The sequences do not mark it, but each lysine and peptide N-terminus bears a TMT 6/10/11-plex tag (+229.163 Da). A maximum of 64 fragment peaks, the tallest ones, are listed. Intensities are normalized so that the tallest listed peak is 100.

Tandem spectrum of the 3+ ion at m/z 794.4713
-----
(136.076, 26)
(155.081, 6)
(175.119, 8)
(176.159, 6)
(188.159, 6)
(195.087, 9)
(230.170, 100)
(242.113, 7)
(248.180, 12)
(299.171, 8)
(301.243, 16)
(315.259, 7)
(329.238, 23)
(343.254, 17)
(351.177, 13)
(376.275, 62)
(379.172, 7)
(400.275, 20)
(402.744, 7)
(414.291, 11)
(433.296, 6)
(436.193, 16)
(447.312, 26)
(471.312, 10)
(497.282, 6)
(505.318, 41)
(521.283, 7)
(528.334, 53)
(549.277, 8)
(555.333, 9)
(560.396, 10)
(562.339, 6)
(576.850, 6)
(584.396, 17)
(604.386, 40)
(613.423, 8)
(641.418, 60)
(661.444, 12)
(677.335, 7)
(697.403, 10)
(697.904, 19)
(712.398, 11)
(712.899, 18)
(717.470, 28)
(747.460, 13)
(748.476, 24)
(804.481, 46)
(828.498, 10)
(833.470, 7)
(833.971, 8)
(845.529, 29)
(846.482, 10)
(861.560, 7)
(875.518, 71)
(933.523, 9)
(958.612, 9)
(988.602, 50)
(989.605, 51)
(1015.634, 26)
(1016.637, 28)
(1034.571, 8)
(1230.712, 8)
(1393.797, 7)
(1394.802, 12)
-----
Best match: VAQIYALPGSHGIQLVEK, near certain
Calculated mass: 2380.3884 Da; Share of listed intensity explained: 75%; Observed mass: 2380.392 Da
Assigned peaks: 136.08: imm. Y; 155.08: internal PG; 195.09: internal HG; 230.17: tag ion; 242.11: internal PGS; 299.17: internal GIQ; 301.24: a1+; 329.24: b1+; 376.28: y1+; 379.17: internal PGSH; 400.28: b2+; 436.19: internal PGSHG; 505.32: y2+; 528.33: b3+; 549.28: internal PGSHGI; 576.85: y8++; 604.39: y3+; 613.42: a4+; 641.42: b4+; 697.40: y11++; 712.40: b12++; 712.90: b12++ isotope; 717.47: y4+; 804.48: b5+; 828.50: y5-NH3+; 845.53: y5+; 875.52: b6+; 958.61: y6+; 988.60: b7+; 989.61: b7+ isotope; 1015.63: y7+; 1016.64: y7+ isotope; 1393.80: y11+; 1394.80: y11+ isotope

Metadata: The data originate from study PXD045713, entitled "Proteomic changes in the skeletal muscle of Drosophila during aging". Sample organism: Drosophila melanogaster. The sample: run type: fraction series; strain: w1118; material: thorax (skeletal muscle), male; mixed conditions: age 1 week and 8 weeks; fraction: 6. Proteins were cut into peptides with trypsin. Spectra were recorded on Orbitrap Fusion using HCD fragmentation.